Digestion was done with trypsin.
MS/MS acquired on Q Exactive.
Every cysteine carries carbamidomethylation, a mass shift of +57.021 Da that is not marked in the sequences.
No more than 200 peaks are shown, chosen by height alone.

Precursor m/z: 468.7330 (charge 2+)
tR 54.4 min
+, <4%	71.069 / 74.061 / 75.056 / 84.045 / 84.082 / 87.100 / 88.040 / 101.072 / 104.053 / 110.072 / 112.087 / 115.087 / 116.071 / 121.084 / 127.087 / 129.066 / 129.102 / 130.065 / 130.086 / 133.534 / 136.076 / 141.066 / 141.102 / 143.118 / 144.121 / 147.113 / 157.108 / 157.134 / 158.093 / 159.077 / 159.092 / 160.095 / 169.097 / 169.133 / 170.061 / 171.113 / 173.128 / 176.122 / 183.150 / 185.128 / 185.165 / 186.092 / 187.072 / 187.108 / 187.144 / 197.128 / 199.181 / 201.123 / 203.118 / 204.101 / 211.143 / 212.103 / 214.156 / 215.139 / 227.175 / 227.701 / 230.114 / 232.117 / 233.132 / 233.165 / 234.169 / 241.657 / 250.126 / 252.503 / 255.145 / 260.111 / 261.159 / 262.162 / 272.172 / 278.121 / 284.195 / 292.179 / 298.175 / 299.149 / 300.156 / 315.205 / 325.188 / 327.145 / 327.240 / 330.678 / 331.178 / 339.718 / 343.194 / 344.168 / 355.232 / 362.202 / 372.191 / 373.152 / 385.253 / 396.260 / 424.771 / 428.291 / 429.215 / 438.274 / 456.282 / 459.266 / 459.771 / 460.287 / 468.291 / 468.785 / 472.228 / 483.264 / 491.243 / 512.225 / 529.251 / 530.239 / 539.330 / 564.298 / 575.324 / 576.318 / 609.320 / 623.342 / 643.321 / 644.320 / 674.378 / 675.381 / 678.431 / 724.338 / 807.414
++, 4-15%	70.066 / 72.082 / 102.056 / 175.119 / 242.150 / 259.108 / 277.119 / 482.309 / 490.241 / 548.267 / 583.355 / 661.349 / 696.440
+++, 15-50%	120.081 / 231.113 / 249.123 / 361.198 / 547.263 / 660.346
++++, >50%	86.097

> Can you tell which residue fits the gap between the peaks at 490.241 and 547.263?
Gap of 57.022 observed, consistent with residue mass 57.021 for glycine (G).

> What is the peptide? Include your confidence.
- EFLGEWR (99%)

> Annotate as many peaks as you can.
immonium E-H2O 84.045 | immonium L/I 86.097 | immonium L/I iso1 87.100 | a1 102.056 | immonium R-NH3 112.087 | immonium F 120.081 | immonium F iso1 121.084 | int. LG-CO 143.118 | int. LG-CO iso1 144.121 | y1-H2O 157.108 | y1-NH3 158.093 | int. GE-CO 159.077 | immonium W 159.092 | immonium W iso1 160.095 | int. LG 171.113 | y1 175.119 | y1 iso1 176.122 | int. GE 187.072 | int. FL-CO 233.165 | int. FL-CO iso1 234.169 | a2 249.123 | a2 iso1 250.126 | b2-H2O 259.108 | b2-H2O iso1 260.111 | int. FL 261.159 | int. FL iso1 262.162 | b2 277.119 | b2 iso1 278.121 | int. LGE 300.156 | y5++ 330.678 | y5++ iso1 331.178 | y2-NH3 344.168 | y2 361.198 | y2 iso1 362.202 | b3-H2O 372.191 | int. GEW 373.152 | b4-H2O 429.215 | y3-H2O 472.228 | y3 490.241 | y3 iso1 491.243 | y4-H2O 529.251 | y4-NH3 530.239 | y4 547.263 | y4 iso1 548.267 | y5-NH3 643.321 | y5-NH3 iso1 644.320 | y5 660.346 | y5 iso1 661.349 | y6 807.414
Likely co-fragmented peptide: AGLLTPLPR (2+), giving b2 129.066 | b3 242.150 | y2 272.172 | b4 355.232 | y3 385.253 | b5 456.282 | y4 482.309 | y5 583.355 | y6 696.440